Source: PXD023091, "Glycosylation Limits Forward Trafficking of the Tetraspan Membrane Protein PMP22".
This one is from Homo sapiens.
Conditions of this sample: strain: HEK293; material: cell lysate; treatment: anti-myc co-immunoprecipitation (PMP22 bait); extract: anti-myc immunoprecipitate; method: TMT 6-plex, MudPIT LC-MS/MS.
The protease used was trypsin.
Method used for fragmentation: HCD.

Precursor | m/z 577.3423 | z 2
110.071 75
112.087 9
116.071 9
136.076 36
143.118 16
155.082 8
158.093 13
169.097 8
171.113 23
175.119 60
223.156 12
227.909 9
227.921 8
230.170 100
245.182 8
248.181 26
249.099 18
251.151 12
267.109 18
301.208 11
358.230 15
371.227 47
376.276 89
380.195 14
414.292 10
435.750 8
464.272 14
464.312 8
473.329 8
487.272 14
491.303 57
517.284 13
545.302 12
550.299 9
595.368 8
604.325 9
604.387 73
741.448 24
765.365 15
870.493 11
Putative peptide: VAIEHLDK[TMT6plex] [very strong]
Chemical formula: C49[13C]4H89N12[15N]O15 | Precursor error: -0.4 ppm | Matched intensity: 64% | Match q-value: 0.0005 | Protein: T-complex protein 1 subunit epsilon (CCT5, P48643) | Protein positions: 143-150 | Order not fixed by the main ion series: V1-A2
Ions assigned: 230.170 = tag ion | 376.276 = y1 | 110.071 = immonium H | 604.387 = y3 | 491.303 = y2 | 371.227 = y4++ | 741.448 = y4 | 171.113 = b2 | 267.109 = int(EH) | 249.099 = int(EH-H2O) | 143.118 = a2 | 380.195 = int(IEH) | 223.156 = int(HL-CO) | 251.151 = int(HL) | 870.493 = y5 | 550.299 = b5 | 435.750 = y5++